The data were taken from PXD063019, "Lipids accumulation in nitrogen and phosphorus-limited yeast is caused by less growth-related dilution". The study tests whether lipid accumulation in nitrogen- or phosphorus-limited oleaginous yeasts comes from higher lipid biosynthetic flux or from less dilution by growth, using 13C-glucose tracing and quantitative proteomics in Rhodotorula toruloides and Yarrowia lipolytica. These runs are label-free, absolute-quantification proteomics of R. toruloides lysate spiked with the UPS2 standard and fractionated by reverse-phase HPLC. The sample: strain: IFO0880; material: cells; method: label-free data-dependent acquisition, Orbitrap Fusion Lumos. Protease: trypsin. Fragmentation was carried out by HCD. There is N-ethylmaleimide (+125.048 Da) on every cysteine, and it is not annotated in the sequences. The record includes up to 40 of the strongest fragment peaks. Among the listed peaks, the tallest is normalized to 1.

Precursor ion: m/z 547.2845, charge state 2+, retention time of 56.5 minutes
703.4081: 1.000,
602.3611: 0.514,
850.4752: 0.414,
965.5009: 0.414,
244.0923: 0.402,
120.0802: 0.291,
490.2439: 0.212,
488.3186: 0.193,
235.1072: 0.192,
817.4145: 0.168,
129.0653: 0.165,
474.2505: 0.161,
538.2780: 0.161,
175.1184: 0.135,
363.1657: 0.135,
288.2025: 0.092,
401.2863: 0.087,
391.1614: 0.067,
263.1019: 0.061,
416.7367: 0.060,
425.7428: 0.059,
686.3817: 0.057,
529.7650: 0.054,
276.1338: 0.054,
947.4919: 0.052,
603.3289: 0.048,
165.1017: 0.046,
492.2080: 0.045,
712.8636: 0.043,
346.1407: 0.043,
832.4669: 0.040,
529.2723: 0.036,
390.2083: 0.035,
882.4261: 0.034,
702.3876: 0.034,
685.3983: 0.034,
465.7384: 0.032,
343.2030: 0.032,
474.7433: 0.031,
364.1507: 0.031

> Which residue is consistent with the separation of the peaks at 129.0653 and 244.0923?
A difference of 115.0270 is observed; it matches aspartate (D), residue mass 115.0269.

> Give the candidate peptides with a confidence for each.
GADFTNSLLR
Est. probability: 99%

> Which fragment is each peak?
175.12 is y1 | 288.20 is y2 | 401.29 is y3 | 488.32 is y4 | 602.36 is y5 | 703.41 is y6 | 850.48 is y7 | 425.74 is y7++ | 965.50 is y8 | 129.07 is b2 | 244.09 is b3 | 391.16 is b4 | 492.21 is b5 | 685.40 is y6-H2O | 686.38 is y6-NH3 | 343.20 is y6-H2O++ | 832.47 is y7-H2O | 416.74 is y7-H2O++ | 947.49 is y8-H2O | 474.25 is y8-H2O++ | 474.74 is y8-NH3++ | 363.17 is a4 | 538.28 is precursor-H2O++ | 235.11 is internal-DF-CO | 263.10 is internal-DF | 346.14 is internal-DFT-H2O | 364.15 is internal-DFT | 120.08 is imm(F)

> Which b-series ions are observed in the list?
b2, b3, b4 and b5.

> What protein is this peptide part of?
malate dehydrogenase (FGENESH: predicted gene_15.109, A0A0K3CQJ5, Rhodotorula toruloides), residues 2343 to 2352 (shared; other genes: 1).

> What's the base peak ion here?
It is y6 at m/z 703.4081: the last 6 residues (TNSLLR), charge 1+.